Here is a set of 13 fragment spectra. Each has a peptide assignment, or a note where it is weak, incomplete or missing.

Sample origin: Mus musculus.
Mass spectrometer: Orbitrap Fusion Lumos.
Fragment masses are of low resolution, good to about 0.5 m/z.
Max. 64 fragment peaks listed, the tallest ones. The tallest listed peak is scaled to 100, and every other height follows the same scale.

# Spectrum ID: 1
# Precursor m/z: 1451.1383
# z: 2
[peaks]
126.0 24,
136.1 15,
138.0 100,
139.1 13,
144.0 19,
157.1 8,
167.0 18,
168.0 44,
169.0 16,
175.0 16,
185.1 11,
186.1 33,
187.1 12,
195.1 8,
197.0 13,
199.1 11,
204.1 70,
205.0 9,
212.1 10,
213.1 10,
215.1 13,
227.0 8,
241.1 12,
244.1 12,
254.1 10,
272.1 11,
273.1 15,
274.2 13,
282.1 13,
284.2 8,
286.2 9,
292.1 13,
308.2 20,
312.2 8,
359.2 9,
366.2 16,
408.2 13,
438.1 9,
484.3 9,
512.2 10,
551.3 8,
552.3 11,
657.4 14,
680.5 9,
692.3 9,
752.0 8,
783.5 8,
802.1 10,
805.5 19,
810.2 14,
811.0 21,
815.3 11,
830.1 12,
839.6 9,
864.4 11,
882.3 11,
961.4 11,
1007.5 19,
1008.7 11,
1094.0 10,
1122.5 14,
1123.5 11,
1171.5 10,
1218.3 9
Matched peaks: none
Top candidate: no peptide assigned
Precursor neutral mass: 2900.262 Da

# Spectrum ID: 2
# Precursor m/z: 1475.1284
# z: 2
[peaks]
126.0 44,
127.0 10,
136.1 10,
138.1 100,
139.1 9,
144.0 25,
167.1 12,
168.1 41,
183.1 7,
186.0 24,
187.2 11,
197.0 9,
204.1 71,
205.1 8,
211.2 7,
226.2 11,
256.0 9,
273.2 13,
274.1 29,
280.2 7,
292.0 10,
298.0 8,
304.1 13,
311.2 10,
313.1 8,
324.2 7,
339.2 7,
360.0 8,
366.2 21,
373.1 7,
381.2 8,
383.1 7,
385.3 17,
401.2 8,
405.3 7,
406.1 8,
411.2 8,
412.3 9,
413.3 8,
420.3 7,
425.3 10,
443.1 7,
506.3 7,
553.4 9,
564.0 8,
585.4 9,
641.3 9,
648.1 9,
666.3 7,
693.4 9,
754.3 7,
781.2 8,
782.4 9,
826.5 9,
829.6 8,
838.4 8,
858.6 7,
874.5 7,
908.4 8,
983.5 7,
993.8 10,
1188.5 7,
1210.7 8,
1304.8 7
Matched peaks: none
Top candidate: unassigned
Precursor neutral mass: 2948.242 Da

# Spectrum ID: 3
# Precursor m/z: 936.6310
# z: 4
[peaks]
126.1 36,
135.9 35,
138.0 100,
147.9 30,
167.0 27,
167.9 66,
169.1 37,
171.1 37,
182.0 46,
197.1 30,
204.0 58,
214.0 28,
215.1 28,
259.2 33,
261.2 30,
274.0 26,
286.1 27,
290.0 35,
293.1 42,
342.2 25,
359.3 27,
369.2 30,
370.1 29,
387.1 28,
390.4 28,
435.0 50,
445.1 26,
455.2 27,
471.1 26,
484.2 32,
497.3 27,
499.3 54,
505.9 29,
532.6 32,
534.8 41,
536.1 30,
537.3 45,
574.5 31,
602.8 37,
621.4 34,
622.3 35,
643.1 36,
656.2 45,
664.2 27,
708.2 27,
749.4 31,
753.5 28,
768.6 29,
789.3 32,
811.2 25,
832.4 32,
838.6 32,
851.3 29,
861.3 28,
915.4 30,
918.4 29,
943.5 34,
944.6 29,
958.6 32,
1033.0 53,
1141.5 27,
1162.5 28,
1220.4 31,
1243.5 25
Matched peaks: none
Top candidate: not identified
Precursor neutral mass: 3742.495 Da

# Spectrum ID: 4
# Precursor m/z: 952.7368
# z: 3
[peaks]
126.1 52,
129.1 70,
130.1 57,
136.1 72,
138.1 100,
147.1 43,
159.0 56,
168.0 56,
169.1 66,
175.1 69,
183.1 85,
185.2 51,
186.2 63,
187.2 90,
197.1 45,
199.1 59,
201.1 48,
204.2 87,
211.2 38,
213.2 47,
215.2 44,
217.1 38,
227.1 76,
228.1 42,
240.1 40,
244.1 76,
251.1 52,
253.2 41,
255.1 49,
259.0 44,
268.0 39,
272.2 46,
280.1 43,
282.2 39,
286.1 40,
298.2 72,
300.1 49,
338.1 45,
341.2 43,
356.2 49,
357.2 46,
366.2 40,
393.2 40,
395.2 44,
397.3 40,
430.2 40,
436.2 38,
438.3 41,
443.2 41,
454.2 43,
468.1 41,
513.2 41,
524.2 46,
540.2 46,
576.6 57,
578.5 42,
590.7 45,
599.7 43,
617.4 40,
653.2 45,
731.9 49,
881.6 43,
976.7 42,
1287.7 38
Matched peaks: none
Top candidate: unidentified
Precursor neutral mass: 2855.189 Da

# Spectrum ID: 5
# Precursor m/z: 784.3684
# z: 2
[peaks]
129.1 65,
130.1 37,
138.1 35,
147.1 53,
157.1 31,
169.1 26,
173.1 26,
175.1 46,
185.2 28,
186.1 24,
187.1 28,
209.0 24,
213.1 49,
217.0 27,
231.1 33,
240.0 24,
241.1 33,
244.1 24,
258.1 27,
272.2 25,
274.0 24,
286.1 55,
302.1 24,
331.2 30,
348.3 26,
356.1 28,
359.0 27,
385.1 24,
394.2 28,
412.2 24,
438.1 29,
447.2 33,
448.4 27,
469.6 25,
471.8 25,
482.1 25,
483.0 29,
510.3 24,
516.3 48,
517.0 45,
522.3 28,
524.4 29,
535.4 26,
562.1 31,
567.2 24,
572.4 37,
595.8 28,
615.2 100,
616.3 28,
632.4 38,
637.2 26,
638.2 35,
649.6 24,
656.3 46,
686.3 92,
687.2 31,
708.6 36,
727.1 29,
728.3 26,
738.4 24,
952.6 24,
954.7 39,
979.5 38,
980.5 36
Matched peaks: none
Top candidate: no reliable match
Precursor neutral mass: 1566.722 Da

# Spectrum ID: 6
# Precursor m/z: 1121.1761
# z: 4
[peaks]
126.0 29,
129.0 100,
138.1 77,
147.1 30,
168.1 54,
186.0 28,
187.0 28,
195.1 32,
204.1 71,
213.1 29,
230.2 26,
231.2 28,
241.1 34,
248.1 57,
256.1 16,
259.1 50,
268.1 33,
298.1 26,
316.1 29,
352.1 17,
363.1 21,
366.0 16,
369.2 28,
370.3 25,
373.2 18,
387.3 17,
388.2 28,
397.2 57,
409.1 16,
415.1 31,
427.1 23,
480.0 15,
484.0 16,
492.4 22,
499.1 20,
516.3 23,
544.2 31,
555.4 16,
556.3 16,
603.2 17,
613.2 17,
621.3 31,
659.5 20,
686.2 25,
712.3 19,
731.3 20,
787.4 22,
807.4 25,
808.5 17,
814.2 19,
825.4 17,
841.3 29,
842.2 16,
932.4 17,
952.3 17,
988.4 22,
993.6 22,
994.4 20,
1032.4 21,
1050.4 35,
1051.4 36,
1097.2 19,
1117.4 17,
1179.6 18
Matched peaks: none
Top candidate: no peptide assigned
Precursor neutral mass: 4480.675 Da

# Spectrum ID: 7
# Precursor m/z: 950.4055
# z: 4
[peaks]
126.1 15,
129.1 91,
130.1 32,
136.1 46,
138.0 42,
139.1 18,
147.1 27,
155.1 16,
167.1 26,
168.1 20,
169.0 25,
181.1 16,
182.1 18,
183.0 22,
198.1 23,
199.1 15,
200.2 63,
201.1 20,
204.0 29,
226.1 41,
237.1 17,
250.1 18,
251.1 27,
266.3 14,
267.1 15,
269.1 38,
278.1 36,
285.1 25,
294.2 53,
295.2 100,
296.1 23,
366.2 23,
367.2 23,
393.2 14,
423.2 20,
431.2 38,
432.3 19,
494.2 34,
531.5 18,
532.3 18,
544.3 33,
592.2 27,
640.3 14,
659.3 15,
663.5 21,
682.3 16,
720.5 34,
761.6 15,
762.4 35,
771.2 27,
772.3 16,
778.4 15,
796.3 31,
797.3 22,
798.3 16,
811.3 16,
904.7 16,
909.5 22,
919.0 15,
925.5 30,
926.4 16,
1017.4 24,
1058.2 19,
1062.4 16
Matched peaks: none
Top candidate: unidentified
Precursor neutral mass: 3797.593 Da

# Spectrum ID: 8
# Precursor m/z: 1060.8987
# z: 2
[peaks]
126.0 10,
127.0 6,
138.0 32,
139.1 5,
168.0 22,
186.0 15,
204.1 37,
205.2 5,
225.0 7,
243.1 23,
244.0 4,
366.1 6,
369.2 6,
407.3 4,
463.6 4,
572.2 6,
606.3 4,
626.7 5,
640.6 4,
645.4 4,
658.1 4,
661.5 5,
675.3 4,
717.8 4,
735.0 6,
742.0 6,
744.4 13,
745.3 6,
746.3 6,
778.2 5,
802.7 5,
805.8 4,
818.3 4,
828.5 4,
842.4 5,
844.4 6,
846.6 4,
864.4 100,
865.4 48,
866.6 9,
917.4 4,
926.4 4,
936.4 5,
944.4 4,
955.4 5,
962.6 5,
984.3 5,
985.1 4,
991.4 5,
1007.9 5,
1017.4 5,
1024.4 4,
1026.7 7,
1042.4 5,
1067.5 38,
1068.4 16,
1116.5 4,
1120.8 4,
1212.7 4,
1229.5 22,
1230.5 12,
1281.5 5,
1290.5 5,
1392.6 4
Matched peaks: none
Top candidate: unassigned
Precursor neutral mass: 2119.783 Da

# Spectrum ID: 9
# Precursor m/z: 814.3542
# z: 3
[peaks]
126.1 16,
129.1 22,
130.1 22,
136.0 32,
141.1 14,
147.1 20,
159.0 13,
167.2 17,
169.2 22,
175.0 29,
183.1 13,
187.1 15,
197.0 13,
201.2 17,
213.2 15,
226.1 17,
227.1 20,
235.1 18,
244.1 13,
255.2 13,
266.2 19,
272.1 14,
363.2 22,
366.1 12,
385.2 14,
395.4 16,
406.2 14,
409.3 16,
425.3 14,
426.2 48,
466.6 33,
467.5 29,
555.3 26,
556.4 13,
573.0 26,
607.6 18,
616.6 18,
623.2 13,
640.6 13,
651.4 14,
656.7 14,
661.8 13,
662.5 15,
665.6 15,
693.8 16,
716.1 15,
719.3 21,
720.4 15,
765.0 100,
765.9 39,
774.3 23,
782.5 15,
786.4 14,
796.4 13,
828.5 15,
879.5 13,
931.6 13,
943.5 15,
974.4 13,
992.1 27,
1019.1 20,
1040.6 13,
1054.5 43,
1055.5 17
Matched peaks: none
Top candidate: no confident match
Precursor neutral mass: 2440.041 Da

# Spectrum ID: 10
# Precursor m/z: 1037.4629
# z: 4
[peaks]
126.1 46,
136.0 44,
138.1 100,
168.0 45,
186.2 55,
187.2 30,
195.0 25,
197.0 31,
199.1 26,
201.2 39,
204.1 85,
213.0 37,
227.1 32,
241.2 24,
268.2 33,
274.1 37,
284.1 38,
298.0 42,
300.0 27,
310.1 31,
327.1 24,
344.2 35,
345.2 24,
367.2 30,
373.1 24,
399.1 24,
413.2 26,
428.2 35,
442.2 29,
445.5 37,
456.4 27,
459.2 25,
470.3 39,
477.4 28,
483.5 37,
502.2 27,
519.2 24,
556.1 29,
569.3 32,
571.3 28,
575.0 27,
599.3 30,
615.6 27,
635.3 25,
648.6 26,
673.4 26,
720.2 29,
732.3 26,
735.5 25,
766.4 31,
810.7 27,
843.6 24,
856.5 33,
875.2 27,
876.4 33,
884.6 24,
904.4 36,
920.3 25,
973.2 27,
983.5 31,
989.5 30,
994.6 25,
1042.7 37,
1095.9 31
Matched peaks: none
Top candidate: no peptide assigned
Precursor neutral mass: 4145.822 Da

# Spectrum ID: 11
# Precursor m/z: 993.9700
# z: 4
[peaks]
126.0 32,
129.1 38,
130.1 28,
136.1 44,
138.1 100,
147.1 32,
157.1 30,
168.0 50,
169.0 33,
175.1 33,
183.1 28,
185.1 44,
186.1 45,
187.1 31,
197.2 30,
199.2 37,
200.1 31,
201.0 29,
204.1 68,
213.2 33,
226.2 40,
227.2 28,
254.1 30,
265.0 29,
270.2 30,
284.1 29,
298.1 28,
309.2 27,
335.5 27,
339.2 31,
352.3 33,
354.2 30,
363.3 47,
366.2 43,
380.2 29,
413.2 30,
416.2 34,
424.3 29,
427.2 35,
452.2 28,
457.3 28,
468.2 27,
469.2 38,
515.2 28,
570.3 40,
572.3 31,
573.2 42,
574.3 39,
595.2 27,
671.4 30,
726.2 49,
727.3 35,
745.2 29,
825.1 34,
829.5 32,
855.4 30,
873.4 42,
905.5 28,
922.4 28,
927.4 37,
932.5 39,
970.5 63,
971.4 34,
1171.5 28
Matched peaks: none
Top candidate: unassigned
Precursor neutral mass: 3971.851 Da

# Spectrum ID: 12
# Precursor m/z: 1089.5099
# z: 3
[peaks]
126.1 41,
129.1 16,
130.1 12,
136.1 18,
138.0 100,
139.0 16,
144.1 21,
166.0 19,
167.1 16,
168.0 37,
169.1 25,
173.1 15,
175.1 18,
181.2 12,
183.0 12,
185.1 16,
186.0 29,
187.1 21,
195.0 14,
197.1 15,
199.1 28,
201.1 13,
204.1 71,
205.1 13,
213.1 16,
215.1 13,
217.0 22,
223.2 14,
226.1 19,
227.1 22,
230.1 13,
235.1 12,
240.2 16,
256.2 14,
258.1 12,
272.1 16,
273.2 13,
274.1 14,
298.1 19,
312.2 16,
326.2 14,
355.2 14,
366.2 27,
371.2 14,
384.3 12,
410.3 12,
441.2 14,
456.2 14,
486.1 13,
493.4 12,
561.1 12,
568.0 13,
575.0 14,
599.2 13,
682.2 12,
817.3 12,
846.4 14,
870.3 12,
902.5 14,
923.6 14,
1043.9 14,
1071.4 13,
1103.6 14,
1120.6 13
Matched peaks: none
Top candidate: unknown
Precursor neutral mass: 3265.508 Da

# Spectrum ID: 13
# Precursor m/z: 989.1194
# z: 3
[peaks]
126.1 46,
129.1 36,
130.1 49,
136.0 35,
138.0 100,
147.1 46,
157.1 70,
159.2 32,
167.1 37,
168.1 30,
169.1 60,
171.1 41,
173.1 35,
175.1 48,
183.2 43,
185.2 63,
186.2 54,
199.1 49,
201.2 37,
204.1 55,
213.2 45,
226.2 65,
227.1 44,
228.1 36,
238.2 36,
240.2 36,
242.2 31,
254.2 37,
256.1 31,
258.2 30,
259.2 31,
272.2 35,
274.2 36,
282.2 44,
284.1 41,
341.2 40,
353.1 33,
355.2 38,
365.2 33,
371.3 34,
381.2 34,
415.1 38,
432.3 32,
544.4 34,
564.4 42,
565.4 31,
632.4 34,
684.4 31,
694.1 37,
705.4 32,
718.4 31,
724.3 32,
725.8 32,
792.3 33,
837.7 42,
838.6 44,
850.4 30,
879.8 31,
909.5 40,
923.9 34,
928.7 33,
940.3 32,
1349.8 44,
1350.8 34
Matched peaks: none
Top candidate: not identified
Precursor neutral mass: 2964.336 Da